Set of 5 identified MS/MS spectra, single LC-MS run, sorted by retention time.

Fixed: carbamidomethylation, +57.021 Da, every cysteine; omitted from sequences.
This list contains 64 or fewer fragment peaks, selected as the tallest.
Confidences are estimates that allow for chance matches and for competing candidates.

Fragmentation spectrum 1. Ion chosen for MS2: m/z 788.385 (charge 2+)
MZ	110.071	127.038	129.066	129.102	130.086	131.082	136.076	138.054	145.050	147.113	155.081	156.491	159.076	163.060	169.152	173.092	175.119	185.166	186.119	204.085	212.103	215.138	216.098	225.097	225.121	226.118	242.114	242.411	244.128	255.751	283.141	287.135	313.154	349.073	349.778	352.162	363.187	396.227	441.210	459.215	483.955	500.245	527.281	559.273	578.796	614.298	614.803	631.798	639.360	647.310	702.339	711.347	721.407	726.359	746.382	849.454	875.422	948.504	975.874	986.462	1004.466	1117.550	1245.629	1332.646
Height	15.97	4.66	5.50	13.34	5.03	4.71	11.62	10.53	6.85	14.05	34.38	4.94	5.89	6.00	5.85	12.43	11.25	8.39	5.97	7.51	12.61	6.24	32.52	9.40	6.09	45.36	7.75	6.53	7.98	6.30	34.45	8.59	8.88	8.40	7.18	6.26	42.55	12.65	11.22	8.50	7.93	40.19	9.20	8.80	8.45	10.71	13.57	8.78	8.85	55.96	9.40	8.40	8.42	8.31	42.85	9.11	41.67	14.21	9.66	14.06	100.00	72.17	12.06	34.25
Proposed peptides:
1) ATASQLEEVFHSEK (99%)
Chemical formula: C68H106N18O25 | Share of listed intensity explained: 70% | Backbone bonds with an ion: 10 of 13 | Protein's organism: Homo sapiens | Order taken from the database: A1-T2, S4-Q5, S12-E13
Fragment matches: 110.07 [imm H], 129.10 [y1-H2O], 130.09 [y1-NH3], 131.08 [int. AS-CO], 147.11 [y1], 155.08 [b2-H2O], 159.08 [int. AS], 173.09 [b2], 216.10 [int. SQ], 225.10 [int. HS], 226.12 [b3-H2O], 244.13 [b3], 287.14 [int. ASQ], 313.15 [b4-H2O], 363.19 [y3], 441.21 [b5-H2O], 459.22 [b5], 500.25 [y4], 559.27 [y9 2+], 614.30 [y10-H2O 2+], 614.80 [y10-NH3 2+], 647.31 [y5], 702.34 [y12 2+], 746.38 [y6], 875.42 [y7], 986.46 [y8-H2O], 1004.47 [y8], 1117.55 [y9], 1332.65 [y11]

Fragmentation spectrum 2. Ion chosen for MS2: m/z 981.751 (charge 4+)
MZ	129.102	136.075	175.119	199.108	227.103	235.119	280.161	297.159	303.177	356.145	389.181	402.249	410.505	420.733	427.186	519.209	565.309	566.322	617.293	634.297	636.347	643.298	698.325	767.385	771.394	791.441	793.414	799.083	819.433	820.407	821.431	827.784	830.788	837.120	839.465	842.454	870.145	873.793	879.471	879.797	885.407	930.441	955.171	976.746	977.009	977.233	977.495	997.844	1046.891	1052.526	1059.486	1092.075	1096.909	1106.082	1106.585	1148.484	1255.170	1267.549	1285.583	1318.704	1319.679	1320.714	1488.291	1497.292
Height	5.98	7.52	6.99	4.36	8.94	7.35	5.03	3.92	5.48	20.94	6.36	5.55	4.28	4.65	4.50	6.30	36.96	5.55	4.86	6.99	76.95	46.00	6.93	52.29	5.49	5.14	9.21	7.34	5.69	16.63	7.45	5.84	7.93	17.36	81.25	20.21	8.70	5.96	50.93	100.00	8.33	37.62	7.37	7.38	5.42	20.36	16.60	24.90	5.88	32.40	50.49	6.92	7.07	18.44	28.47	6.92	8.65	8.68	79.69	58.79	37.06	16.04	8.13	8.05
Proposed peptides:
1) CPHPLLRPPPSAAPQAILCHPSLQPEEYMAYVQR (90%)
Chemical formula: C175H271N49O48S3 | Share of listed intensity explained: 40% | Backbone bonds with an ion: 9 of 33 | Protein's organism: Homo sapiens | Order taken from the database: C1-Q24, P25-E26
Fragment matches: 136.08 [imm Y], 175.12 [y1], 303.18 [y2], 356.15 [int. PEE], 402.25 [y3], 519.21 [int. PEEY], 565.31 [y4], 634.30 [y10-H2O 2+], 636.35 [y5], 643.30 [y10 2+], 698.33 [y11-H2O 2+], 767.39 [y6], 930.44 [y7], 977.23 [parent-H2O 4+], 977.50 [parent-NH3 4+], 1059.49 [y8], 1285.58 [y10]

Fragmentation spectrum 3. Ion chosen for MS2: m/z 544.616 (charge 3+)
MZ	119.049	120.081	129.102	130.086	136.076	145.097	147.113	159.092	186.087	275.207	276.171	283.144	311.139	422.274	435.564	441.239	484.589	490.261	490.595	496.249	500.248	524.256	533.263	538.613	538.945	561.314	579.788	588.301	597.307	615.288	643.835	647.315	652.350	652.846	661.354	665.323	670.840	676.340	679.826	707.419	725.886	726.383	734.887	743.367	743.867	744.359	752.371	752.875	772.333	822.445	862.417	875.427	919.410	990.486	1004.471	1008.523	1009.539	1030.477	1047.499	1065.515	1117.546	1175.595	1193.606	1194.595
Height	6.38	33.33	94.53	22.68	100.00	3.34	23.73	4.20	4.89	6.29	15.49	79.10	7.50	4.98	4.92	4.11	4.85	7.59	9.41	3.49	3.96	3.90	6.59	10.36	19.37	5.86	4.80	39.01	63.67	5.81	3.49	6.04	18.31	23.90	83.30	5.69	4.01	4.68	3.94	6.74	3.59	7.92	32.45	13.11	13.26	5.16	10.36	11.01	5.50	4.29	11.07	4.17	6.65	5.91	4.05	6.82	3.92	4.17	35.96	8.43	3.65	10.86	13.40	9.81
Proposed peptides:
1) YFKGQWDREFKK (99%)
Chemical formula: C78H110N20O19 | Share of listed intensity explained: 79% | Backbone bonds with an ion: 10 of 11 | Protein's organism: Homo sapiens | Order taken from the database: R8-E9
Fragment matches: 120.08 [imm F], 129.10 [y1-H2O], 130.09 [y1-NH3], 136.08 [imm Y], 147.11 [y1], 159.09 [imm W], 186.09 [int. GQ], 275.21 [y2], 276.17 [int. FK], 283.14 [a2], 311.14 [b2], 422.27 [y3], 441.24 [y10 3+], 490.26 [y11 3+], 490.60 [y11 3+ isotope], 496.25 [b4], 538.61 [parent-H2O 3+], 538.95 [parent-H2O 3+ isotope], 561.31 [int. REFK], 588.30 [y9-H2O 2+], 597.31 [y9 2+], 652.35 [y10-H2O 2+], 652.85 [y10-NH3 2+], 661.35 [y10 2+], 707.42 [y5], 725.89 [y11-H2O 2+], 734.89 [y11 2+], 743.37 [b11 2+], 743.87 [b11 2+ isotope], 822.45 [y6], 1008.52 [y7], 1175.60 [y9-H2O], 1193.61 [y9]

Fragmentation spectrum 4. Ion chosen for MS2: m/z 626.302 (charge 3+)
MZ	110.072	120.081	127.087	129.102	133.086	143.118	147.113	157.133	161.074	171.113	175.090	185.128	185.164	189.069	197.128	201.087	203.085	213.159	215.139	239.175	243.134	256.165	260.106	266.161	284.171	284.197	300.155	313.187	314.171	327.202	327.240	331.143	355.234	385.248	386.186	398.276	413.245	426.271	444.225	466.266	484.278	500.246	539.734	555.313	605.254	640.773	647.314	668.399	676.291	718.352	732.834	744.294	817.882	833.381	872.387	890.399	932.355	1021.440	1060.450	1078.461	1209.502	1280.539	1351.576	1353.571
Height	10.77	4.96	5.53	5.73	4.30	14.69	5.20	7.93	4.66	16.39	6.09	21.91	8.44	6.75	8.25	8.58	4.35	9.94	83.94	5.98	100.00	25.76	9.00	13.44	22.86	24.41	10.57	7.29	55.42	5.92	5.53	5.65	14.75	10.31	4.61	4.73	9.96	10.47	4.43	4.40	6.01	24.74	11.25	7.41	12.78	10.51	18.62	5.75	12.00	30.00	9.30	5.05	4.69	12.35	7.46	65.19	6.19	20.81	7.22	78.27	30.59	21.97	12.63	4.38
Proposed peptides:
1) LEAVLAAMGMGDAFSEHK (99%)
Chemical formula: C81H129N21O26S2 | Share of listed intensity explained: 88% | Backbone bonds with an ion: 15 of 17 | Protein's organism: Homo sapiens | Order taken from the database: L1-E2, S15-E16
Fragment matches: 110.07 [imm H], 120.08 [imm F], 129.10 [y1-H2O], 143.12 [int. AV-CO], 147.11 [y1], 157.13 [int. LA-CO], 161.07 [int. MG-CO], 171.11 [int. AV], 175.09 [int. AM-CO], 185.13 [int. LA], 185.16 [int. VL-CO], 189.07 [int. MG], 201.09 [int. EA], 203.09 [int. AM], 213.16 [int. VL], 215.14 [a2], 243.13 [b2], 256.17 [int. LAA], 260.11 [int. AMG], 266.16 [y2-H2O], 284.17 [y2], 284.20 [int. AVL], 300.16 [int. EAV], 314.17 [b3], 331.14 [int. AAMG], 355.23 [int. AVLA], 500.25 [y4], 539.73 [y10 2+], 605.25 [y11 2+], 640.77 [y12 2+], 647.31 [y5], 668.40 [b7], 676.29 [y13 2+], 718.35 [y6], 732.83 [y14 2+], 817.88 [y16 2+], 833.38 [y7], 872.39 [y8-H2O], 890.40 [y8], 1021.44 [y9], 1060.45 [y10-H2O], 1078.46 [y10], 1209.50 [y11], 1280.54 [y12], 1351.58 [y13]

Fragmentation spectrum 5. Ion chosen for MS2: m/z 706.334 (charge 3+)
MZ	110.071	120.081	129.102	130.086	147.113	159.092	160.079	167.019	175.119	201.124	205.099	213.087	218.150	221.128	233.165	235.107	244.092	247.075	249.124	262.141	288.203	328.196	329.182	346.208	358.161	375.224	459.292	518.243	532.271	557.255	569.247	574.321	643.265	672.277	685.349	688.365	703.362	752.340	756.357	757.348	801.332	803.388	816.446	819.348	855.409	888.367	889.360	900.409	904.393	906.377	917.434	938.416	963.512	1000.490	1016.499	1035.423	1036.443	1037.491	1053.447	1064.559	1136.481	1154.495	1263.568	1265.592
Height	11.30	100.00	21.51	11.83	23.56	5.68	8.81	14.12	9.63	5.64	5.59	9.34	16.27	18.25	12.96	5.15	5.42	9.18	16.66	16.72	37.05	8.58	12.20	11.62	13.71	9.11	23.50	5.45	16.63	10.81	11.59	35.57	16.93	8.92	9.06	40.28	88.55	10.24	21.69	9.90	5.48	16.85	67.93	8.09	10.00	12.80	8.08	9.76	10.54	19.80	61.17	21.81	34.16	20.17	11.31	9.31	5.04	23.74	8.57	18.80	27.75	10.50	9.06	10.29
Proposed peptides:
1) MTQSHSFSFTFLEDLQAK (90%)
Chemical formula: C95H141N23O30S | Share of listed intensity explained: 57% | Backbone bonds with an ion: 12 of 17 | Protein's organism: Homo sapiens | Order taken from the database: M1-S6
Fragment matches: 110.07 [imm H], 120.08 [imm F], 129.10 [y1-H2O], 130.09 [y1-NH3], 147.11 [y1], 201.12 [y2-NH3], 205.10 [a2], 218.15 [y2], 221.13 [int. FT-CO], 235.11 [int. SF], 249.12 [int. FT], 328.20 [y3-H2O], 329.18 [y3-NH3], 346.21 [y3], 358.16 [int. LED], 459.29 [y4], 574.32 [y5], 672.28 [b6], 685.35 [y6-H2O], 703.36 [y6], 801.33 [b7-H2O], 816.45 [y7], 819.35 [b7], 888.37 [b8-H2O], 906.38 [b8], 963.51 [y8], 1053.45 [b9], 1064.56 [y9], 1136.48 [b10-H2O], 1154.50 [b10]

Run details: Species: Homo sapiens. Fragmentation was carried out by HCD.